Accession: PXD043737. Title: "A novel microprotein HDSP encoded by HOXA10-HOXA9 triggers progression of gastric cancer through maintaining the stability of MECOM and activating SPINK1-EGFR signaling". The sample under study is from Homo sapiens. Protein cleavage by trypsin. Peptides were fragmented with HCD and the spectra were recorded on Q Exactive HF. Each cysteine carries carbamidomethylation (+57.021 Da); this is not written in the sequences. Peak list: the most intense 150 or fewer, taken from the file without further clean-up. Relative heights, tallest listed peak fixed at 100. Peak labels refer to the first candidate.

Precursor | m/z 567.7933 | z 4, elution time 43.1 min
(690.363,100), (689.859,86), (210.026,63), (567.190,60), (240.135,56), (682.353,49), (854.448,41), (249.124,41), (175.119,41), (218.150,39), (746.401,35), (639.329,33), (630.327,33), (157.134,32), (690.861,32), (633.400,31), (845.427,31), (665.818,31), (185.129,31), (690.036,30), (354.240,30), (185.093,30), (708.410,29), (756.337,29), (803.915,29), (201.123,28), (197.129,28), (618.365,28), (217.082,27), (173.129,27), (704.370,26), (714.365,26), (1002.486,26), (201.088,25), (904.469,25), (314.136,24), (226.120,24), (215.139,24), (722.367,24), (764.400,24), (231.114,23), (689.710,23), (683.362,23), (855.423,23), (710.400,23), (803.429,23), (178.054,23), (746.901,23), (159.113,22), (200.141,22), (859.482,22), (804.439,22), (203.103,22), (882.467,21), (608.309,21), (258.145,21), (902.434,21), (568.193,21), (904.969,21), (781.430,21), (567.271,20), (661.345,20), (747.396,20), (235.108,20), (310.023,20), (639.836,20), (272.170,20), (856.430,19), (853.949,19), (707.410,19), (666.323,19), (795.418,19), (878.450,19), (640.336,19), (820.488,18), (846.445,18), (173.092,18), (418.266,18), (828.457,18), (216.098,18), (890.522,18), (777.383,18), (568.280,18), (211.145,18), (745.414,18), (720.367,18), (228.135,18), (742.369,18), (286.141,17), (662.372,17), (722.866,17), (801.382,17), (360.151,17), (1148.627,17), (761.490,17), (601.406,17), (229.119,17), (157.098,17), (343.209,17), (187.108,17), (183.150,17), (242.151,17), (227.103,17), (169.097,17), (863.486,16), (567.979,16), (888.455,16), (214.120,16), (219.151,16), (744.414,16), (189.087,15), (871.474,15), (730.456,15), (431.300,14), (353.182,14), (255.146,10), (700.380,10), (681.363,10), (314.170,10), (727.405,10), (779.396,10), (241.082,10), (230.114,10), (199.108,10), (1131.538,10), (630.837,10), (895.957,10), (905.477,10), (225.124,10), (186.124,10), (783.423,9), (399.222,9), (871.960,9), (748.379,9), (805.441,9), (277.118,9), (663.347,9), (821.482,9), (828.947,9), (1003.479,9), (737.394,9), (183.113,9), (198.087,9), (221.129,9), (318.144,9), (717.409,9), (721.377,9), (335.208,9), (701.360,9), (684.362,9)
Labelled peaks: a2 (157.13); b2 (185.13); y2-H2O (200.14); y2-NH3 (201.12); y2 (218.15); b3 (314.17); y4 (418.27); y11-H2O²⁺ (630.33); y6 (633.40); y11²⁺ (639.33); y11²⁺+i (639.84); y11²⁺+2i (640.34); b6 (663.35); y12²⁺ (689.86); y12²⁺+i (690.36); y12²⁺+2i (690.86); y13-H2O²⁺ (737.39); y13²⁺ (746.40); y13²⁺+i (746.90); y7 (761.49); b7 (777.38); y14²⁺ (803.43); y15-NH3²⁺ (845.43); y15²⁺ (853.95); y8 (890.52); y16-NH3²⁺ (895.96); y16²⁺ (904.47); y16²⁺+i (904.97); y16²⁺+2i (905.48); y10 (1148.63)
Interpretation: IAEFTTNLTEEEEKSKSLAK
Confidence: 0.99
Not ruled out: none found
Chemical formula: C98H162N24O37; Calculated mass: 2267.1533 Da; Bond coverage: 14 of 19; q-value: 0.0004; Protein match: Myosin-9 (MYH9, P35579); Protein positions: 1001-1020; Observed mass: 2267.144 Da